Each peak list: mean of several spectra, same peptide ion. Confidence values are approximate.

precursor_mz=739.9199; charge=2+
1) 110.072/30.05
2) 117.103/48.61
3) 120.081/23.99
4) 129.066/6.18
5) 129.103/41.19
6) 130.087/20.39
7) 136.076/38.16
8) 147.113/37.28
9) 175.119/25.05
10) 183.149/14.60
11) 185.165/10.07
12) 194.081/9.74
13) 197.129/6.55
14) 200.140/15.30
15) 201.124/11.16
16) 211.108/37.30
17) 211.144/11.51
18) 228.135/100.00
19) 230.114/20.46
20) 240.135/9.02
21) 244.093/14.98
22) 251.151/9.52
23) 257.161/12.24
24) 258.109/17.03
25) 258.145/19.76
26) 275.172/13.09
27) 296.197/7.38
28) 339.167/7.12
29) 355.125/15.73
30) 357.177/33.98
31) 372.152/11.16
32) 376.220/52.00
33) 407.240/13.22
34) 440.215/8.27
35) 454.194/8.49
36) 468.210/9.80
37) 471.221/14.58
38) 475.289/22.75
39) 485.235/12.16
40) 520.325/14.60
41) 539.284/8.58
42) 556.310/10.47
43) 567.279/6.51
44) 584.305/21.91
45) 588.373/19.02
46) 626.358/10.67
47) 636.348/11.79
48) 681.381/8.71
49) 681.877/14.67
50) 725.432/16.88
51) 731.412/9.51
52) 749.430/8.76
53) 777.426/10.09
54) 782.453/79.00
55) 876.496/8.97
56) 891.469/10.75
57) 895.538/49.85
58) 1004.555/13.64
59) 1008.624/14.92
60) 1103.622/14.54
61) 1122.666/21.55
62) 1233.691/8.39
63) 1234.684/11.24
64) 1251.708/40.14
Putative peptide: VQENLIGHLVTQK
Certainty: confident
Not ruled out: none found
Modified residues: none
Monoisotopic mass: 1477.8253 Da
Share of listed intensity explained: 76%
Bonds covered: 11 of 12
Protein: Protein Syd (syd, P0A8U0)
Protein positions: 112-124
Identified fragments:
ion	m/z
y1 +K	147.113
y2 +Q	275.172
y3 +T	376.220
y4 +V	475.289
y5 +L	588.373
y6 +H	725.432
y7 +G	782.453
y8 +I	895.538
y9 +L	1008.624
y10 +N	1122.666
y11 +E	1251.708
y11²⁺	626.358
b2 +VQ	228.135
b3 +E	357.177
b4 +N	471.221
b5 +L	584.305
b8 +IGH	891.469
b9 +L	1004.555
b10 +V	1103.622
y1-H2O	129.103
y1-NH3	130.087
y2-H2O	257.161
y2-NH3	258.145
y11-H2O	1233.691
y11-NH3	1234.684
y12-H2O²⁺	681.381
y12-NH3²⁺	681.877
b2-NH3	211.108
b3-H2O	339.167
b4-NH3	454.194
b5-NH3	567.279
a2	200.140
a5	556.310
p-NH3²⁺	731.412
VT internal	201.124
TQ internal	230.114
EN internal	244.093
HL internal	251.151
QE internal	258.109
QEN internal	372.152
GHLV internal	407.240
QENL internal	485.235
imm(H)	110.072

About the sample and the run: The sample was obtained from Escherichia coli. Fragmentation = HCD.